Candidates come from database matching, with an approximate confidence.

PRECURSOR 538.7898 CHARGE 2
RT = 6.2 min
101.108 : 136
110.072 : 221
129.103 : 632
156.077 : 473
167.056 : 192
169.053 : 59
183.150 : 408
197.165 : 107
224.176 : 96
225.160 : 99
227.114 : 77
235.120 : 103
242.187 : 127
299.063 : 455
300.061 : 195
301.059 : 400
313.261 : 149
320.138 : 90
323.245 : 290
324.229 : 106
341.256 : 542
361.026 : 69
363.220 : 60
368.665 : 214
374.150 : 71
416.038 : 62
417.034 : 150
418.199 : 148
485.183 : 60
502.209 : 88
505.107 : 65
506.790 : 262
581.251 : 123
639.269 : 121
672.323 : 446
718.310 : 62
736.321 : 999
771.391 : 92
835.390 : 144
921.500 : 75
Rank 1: KLVPHQM[+15.9949]AH, probability 0.99
Modified residues: oxidation on M7
Calculated mass: 1075.5597 Da
Cleavages seen: 7 of 8
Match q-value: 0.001
Neutral mass: 1075.565 Da
What each peak is: 101.108 a(1); 110.072 Imm-H; 156.077 y(1); 224.176 b(2)-H2O; 225.160 b(2)-NH3; 227.114 y(2); 235.120 int. PH; 242.187 b(2); 313.261 a(3); 320.138 y(5)²⁺; 323.245 b(3)-H2O; 324.229 b(3)-NH3; 341.256 b(3); 368.665 y(6)²⁺; 374.150 y(3); 418.199 y(7)²⁺; 485.183 y(4)-NH3; 502.209 y(4); 506.790 precursor-CH4SO²⁺; 581.251 int. PHQM[+15.9949]A; 639.269 y(5); 672.323 y(6)-CH4SO; 736.321 y(6); 771.391 y(7)-CH4SO; 835.390 y(7); 921.500 b(8)

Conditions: Material from Mus musculus was analysed. Sample conditions: material: brain; strain: C57BL/KS; genotype: Lepr db/+; health: lean control; time: age 15 weeks. Measurement was carried out with no protease digestion. Fragmentation: HCD.